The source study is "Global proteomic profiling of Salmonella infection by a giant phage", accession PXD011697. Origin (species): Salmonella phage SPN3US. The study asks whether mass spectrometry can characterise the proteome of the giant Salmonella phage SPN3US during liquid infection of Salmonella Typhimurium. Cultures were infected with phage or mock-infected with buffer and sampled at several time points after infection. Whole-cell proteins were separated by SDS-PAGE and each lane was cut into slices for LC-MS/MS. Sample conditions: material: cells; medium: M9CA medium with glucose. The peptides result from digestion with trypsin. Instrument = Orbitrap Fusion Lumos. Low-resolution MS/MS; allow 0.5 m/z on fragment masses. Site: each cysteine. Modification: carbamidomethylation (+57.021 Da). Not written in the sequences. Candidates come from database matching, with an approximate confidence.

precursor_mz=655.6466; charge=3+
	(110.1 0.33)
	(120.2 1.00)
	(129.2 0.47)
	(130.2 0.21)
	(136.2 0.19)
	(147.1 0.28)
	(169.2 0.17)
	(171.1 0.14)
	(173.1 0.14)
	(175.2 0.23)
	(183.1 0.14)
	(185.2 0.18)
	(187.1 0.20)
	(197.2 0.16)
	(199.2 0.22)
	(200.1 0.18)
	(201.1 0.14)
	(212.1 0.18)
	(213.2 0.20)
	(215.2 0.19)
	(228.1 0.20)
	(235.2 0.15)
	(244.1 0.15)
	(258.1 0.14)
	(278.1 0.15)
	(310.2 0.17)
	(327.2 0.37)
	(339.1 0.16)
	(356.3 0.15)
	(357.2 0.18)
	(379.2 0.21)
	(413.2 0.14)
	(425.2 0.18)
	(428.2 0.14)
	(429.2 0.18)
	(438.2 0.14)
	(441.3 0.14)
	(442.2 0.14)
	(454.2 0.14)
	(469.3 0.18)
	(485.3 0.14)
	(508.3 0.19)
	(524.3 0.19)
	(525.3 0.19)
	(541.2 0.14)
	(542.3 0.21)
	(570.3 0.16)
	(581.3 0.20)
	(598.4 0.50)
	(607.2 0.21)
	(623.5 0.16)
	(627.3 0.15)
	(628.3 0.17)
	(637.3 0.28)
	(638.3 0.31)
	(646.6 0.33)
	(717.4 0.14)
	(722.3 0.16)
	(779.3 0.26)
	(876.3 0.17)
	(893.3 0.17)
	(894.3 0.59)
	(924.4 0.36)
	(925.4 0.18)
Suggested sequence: KLNIEPNDFN(deam)GDVETMK
Confidence: 85%
Alternatives: KLNIEPN(deam)DFNGDVETMK - 5%
Same sequence; the site is what is uncertain.
PTMs: deamidation on N10 | Share of listed intensity explained: 35% | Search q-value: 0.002 | Taxon: Salmonella phage | Observed mass: 1963.918 Da | Residues whose order the peaks leave open: K1-N3, P6-D8
Labelled peaks (top candidate): {"immonium F": 120.2, "y1": 147.1, "b4++": 235.2, "y2": 278.1, "b3": 356.3, "y3": 379.2, "a4": 441.3, "b4": 469.3, "y4": 508.3, "b5-NH3": 581.3, "b5": 598.4, "y5": 607.2, "y6": 722.3, "y7": 779.3, "y8": 894.3, "b8": 924.4, "b8 iso1": 925.4}